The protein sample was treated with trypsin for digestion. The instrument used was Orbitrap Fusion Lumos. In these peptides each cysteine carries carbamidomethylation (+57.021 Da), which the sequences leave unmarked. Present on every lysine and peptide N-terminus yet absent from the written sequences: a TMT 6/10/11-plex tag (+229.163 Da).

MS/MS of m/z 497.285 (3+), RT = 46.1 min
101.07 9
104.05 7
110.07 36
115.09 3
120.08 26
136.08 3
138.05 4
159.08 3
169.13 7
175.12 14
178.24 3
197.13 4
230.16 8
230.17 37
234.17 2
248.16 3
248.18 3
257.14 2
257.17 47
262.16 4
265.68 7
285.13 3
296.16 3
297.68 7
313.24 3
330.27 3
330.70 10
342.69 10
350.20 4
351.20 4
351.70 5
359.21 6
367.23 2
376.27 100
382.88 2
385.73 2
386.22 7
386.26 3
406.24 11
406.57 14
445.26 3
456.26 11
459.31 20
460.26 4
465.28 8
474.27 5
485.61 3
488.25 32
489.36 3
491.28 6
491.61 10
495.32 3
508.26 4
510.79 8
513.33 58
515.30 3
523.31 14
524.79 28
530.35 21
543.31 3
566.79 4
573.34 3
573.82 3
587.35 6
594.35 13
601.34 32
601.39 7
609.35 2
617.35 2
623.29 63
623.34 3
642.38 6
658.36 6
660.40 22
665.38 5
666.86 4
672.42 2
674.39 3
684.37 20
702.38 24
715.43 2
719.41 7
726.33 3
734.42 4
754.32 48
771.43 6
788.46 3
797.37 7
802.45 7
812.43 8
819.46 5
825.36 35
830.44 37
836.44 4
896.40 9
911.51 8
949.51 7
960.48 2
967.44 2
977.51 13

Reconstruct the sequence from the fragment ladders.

Charge 3+ and m/z 497.285 put the neutral mass of the precursor at 1488.833 Da.

The y ions, taken from the C-terminus, build up from water plus a proton (19.018):
y1 376.27: +357.25 = K(+229.16)
y2 513.33: +137.06 = H
y3 660.40: +147.07 = F
y4 788.46: +128.06 = Q
Intact peptide (MH+) less the final y ion: 701.38 = an open gap

Start at 1.007 (a proton) and follow the b series from the N-terminus:
b1 359.21: +358.20 = E with the terminal +229.16
b2 488.25: +129.04 = E
b3 601.34: +113.09 = L/I
b4 702.38: +101.04 = T
b5 830.44: +128.06 = Q
b6 977.51: +147.07 = F
Gap from the last b ion to MH+ - H2O: 494.32 = maybe H + K(+229.16); order not shown

EELTQFHK matches; calculated mass 1488.834 Da. The masses do not tell L from I, so that choice is not read from the ladders.

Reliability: 99%
Assignments: 101.07 [immonium Q], 110.07 [immonium H], 120.08 [immonium F], 230.17 [tag ion], 257.14 [int. FH-28], 257.17 [y2^2], 285.13 [int. FH], 330.70 [y3^2], 359.21 [b1], 376.27 [y1], 386.22 [y4-17^2], 445.26 [y5^2], 460.26 [a2], 488.25 [b2], 491.28 [precursor-18^3], 491.61 [precursor-17^3], 495.32 [y2-18], 513.33 [y2], 573.34 [a3], 601.34 [b3], 660.40 [y3], 674.39 [a4], 684.37 [b4-18], 702.38 [b4], 771.43 [y4-17], 788.46 [y4], 802.45 [a5], 812.43 [b5-18], 830.44 [b5], 949.51 [a6], 960.48 [b6-17], 977.51 [b6]